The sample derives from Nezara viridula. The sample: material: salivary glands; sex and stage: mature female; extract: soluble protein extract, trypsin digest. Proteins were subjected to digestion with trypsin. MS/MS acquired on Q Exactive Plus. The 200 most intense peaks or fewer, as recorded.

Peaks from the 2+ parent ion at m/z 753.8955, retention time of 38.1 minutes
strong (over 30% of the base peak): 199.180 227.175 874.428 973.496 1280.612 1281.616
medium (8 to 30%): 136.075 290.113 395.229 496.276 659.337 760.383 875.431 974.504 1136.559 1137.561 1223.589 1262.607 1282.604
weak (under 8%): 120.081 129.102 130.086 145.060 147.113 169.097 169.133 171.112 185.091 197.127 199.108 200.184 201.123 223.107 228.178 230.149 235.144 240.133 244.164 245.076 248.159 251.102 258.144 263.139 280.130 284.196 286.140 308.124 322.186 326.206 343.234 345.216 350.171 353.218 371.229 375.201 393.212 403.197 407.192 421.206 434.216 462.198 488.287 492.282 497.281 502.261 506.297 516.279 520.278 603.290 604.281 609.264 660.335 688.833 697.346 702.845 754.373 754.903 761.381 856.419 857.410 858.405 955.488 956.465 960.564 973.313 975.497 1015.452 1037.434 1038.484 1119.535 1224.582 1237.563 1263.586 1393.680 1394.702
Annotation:
147.113 y1 +K
248.159 y2 +T
395.229 y3 +F
496.276 y4 +T
659.337 y5 +Y
760.383 y6 +T
874.428 y7 +N
973.496 y8 +V
1136.559 y9 +Y
1223.589 y10 +S
1280.612 y11 +G
697.346 y12^2 +L
227.175 b2 +LL
284.196 b3 +G
371.229 b4 +S
129.102 y1-H2O
130.086 y1-NH3
230.149 y2-H2O
856.419 y7-H2O
955.488 y8-H2O
956.465 y8-NH3
1119.535 y9-NH3
603.290 y10-H2O^2
1262.607 y11-H2O
1263.586 y11-NH3
688.833 y12-NH3^2
353.218 b4-H2O
516.279 b5-H2O
199.180 a2
343.234 a4
145.060 int(GS)
171.112 int(LG)
223.107 int(SY-CO)
235.144 int(YV-CO)
240.133 int(LGS-H2O)
251.102 int(SY)
258.144 int(LGS)
263.139 int(YV)
290.113 int(GSY-H2O)
308.124 int(GSY)
350.171 int(SYV)
407.192 int(GSYV)
421.206 int(LGSY)
120.081 imm. F
136.075 imm. Y
200.184 a2 iso1
228.178 b2 iso1
497.281 y4 iso1
660.335 y5 iso1
761.381 y6 iso1
875.431 y7 iso1
974.504 y8 iso1
1137.561 y9 iso1
1281.616 y11 iso1
What it could be:
1. LLGSYVNTYTFTK (confident)
Modifications: none; Elemental formula: C71H107N15O21; Monoisotopic mass: 1505.7766 Da; Bonds covered: 12 of 12; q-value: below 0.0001; Organism: Nezara viridula; Precursor neutral mass: 1505.776 Da